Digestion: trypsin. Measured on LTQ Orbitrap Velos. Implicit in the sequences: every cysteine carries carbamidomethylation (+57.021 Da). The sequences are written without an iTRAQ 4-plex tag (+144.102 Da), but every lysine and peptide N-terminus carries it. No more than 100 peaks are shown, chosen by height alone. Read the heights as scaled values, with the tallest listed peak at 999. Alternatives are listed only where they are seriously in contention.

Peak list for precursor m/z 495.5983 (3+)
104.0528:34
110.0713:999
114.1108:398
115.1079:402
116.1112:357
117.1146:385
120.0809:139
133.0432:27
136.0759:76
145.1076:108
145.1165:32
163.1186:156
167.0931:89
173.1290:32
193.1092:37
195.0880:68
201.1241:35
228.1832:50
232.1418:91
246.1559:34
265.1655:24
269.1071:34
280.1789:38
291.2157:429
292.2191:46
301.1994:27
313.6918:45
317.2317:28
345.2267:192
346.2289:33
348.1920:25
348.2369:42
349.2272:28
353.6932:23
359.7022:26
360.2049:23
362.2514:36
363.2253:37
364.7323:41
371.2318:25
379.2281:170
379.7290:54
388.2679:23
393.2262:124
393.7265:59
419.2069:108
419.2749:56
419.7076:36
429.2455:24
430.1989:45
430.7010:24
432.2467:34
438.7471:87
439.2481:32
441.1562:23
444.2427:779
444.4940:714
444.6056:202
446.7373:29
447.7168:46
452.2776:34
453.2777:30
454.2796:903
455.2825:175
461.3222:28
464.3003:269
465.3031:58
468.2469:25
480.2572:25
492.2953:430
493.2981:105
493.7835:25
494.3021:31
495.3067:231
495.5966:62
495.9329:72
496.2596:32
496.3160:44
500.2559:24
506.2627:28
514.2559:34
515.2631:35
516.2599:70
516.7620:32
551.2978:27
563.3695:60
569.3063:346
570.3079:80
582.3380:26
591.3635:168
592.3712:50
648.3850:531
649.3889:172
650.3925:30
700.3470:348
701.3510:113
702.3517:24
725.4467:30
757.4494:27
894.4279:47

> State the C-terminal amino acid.
Lysine [K].

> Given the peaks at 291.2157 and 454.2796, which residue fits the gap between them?
A difference of 163.0639 is observed; it matches tyrosine (Y), residue mass 163.0633.

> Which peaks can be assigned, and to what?
104.0528: imm M, 110.0713: imm H, 114.1108: reporter ion, 115.1079: reporter ion, 116.1112: reporter ion, 117.1146: reporter ion, 120.0809: imm F, 136.0759: imm Y, 167.0931: internal-GH-CO, 195.0880: internal-GH, 232.1418: b1, 269.1071: internal-HM, 291.2157: y1, 292.2191: y1 M+1, 317.2317: a2, 345.2267: b2, 346.2289: b2 M+1, 393.2262: b6(2+), 393.7265: b6(2+) M+1, 419.2069: y5(2+), 419.7076: y5(2+) M+1, 441.1562: internal-GHMD, 447.7168: y6(2+), 454.2796: y2, 455.2825: y2 M+1, 464.3003: a3, 465.3031: a3 M+1, 492.2953: b3, 493.2981: b3 M+1, 494.3021: b3 M+2, 495.5966: precursor(3+), 495.9329: precursor(3+) M+1, 516.2599: b8(2+), 516.7620: b8(2+) M+1, 551.2978: y3-H2O, 563.3695: a4, 569.3063: y3, 570.3079: y3 M+1, 591.3635: b4, 592.3712: b4 M+1, 648.3850: b5, 649.3889: b5 M+1, 650.3925: b5 M+2, 700.3470: y4, 701.3510: y4 M+1, 702.3517: y4 M+2, 894.4279: y6

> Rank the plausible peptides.
SLFVGHMDYK
Posterior probability: 99%

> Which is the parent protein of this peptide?
GTP-binding protein 4 (GTPBP4, Q9BZE4), residues 204 to 213.

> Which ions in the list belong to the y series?
y1, y2, y3, y4, y5 and y6.

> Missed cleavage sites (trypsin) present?
None present.

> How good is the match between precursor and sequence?
Compared with the calculated m/z (495.5985), the error amounts to -0.4 ppm.